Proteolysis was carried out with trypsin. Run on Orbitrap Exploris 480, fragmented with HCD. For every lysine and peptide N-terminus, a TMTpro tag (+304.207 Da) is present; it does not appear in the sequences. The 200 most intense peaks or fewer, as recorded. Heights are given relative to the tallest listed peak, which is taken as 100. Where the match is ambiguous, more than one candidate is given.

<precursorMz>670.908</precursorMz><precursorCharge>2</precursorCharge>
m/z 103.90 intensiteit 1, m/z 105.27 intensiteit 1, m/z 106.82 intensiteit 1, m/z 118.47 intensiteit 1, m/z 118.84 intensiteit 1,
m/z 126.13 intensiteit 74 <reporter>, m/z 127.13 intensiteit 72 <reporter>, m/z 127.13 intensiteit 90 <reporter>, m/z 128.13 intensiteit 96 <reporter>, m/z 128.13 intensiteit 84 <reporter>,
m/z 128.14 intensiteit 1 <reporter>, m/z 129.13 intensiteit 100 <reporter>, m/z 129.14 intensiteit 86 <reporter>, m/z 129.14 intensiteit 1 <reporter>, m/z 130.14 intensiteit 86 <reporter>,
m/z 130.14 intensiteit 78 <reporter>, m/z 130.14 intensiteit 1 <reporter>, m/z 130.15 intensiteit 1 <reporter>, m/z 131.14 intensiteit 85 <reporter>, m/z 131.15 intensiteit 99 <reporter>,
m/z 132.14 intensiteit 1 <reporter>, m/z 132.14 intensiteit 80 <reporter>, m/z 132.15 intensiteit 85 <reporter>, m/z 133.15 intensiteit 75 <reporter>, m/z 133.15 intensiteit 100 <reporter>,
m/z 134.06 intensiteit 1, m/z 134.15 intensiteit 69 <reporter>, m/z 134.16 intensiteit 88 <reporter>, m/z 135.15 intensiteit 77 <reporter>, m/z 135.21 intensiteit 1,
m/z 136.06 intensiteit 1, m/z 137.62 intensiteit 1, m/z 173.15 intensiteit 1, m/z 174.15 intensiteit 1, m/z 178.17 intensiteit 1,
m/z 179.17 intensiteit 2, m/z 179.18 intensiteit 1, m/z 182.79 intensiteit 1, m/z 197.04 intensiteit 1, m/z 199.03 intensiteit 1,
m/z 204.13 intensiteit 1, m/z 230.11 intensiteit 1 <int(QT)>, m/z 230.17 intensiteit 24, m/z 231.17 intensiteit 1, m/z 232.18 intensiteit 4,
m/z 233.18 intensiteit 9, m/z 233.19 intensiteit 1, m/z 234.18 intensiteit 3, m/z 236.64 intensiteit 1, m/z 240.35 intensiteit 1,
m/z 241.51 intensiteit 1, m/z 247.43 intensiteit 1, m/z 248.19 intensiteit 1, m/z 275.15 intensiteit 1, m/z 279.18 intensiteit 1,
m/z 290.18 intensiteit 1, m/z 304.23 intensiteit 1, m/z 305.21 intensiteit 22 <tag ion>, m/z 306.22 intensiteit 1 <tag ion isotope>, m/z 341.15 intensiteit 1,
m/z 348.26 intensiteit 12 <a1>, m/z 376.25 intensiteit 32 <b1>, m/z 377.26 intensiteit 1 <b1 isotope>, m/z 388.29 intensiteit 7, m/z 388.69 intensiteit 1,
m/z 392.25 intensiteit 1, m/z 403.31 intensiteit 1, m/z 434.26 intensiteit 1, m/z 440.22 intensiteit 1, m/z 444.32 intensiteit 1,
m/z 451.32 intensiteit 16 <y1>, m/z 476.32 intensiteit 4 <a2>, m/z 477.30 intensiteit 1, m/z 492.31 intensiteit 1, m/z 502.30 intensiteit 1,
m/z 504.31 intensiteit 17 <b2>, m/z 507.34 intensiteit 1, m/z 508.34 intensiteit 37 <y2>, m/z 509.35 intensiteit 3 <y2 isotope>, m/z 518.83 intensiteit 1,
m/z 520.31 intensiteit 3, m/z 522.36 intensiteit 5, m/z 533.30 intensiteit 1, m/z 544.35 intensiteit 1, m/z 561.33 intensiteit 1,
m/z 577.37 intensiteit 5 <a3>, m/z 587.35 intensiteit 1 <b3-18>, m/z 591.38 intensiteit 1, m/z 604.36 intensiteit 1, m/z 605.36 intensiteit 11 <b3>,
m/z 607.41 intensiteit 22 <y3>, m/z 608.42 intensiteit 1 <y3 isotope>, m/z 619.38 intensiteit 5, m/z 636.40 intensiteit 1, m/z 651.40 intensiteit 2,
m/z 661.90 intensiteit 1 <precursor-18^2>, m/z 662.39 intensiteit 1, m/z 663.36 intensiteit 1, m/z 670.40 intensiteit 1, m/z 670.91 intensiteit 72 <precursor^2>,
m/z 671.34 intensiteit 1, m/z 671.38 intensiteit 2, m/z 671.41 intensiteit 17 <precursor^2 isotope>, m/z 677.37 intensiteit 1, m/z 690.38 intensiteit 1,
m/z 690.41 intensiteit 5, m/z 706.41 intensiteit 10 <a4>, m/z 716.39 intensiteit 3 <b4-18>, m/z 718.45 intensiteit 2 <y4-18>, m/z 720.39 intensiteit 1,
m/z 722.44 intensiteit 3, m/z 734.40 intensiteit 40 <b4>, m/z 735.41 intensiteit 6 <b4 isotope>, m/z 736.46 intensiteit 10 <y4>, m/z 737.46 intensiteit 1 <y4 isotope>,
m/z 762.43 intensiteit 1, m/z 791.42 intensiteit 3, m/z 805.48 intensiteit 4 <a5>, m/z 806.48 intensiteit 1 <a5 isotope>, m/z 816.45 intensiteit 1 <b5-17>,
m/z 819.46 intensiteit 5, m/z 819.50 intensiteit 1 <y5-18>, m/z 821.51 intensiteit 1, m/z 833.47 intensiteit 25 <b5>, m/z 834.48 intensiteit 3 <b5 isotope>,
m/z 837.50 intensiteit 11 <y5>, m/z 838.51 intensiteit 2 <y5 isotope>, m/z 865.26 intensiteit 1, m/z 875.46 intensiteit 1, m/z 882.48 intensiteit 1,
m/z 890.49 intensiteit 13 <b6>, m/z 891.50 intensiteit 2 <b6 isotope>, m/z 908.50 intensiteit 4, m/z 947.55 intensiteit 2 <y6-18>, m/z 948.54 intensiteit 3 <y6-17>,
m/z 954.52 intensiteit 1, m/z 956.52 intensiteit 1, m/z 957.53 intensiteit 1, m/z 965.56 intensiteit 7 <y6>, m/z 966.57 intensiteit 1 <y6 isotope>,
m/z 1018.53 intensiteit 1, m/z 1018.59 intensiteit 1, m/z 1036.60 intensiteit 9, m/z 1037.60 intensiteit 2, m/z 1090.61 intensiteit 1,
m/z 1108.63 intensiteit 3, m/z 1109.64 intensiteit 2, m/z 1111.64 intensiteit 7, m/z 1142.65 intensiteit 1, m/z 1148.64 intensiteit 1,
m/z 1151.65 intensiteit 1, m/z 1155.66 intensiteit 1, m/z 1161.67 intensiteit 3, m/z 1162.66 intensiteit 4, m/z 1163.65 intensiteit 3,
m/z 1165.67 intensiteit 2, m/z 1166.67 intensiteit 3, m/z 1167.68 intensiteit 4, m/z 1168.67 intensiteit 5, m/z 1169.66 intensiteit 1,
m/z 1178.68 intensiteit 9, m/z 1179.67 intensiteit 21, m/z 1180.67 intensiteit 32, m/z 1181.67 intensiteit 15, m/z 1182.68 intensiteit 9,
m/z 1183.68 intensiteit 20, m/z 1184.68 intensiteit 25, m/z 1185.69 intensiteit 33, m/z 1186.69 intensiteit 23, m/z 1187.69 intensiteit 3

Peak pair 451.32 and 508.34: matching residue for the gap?
The spacing of 57.02 matches glycine (G), whose residue mass is 57.02.

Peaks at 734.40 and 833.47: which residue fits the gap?
The spacing of 99.07 matches valine (V), whose residue mass is 99.07.

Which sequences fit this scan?
AQTEVGK
Confidence: 0.99
Likely co-fragmented peptide: SQVAEAK [z=2] - 520.31 -> b2, 522.36 -> y2, 619.38 -> b3, 651.40 -> y3, 690.41 -> b4, 722.44 -> y4, 819.46 -> b5, 821.51 -> y5